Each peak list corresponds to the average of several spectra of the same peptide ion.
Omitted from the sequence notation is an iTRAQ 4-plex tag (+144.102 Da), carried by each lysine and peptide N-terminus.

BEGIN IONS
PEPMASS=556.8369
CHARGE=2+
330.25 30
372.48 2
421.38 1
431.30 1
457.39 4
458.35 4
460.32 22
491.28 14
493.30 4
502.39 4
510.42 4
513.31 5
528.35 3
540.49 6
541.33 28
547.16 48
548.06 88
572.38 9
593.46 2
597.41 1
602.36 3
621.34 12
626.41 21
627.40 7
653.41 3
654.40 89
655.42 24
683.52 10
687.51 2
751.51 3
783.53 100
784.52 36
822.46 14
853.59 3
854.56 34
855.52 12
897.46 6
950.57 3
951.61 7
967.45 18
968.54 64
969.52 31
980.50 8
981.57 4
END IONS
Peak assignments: 783.53 y6, 654.40 b5, 548.06 precursor-H2O++, 784.52 y6 isotope, 854.56 y7, 330.25 b2, 541.33 b4, 655.42 b5 isotope, 626.41 a5, 822.46 b7, 855.52 y7 isotope, 572.38 y4, 513.31 a4, 751.51 b6
Rank 1: NAPNIPAK 0.99
Modifications: only the fixed ones
Cleavages seen: 6 of 7
Protein match: Malate dehydrogenase [NADP], chloroplastic (At5g58330, Q8H1E2)
Position in protein: 238-245
Species: Arabidopsis thaliana
Stretches of unproven order: P3-N4

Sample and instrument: Biological source: Arabidopsis thaliana. For these spectra the fragmentation method was CID. Fragment masses are of low resolution, good to about 0.5 m/z.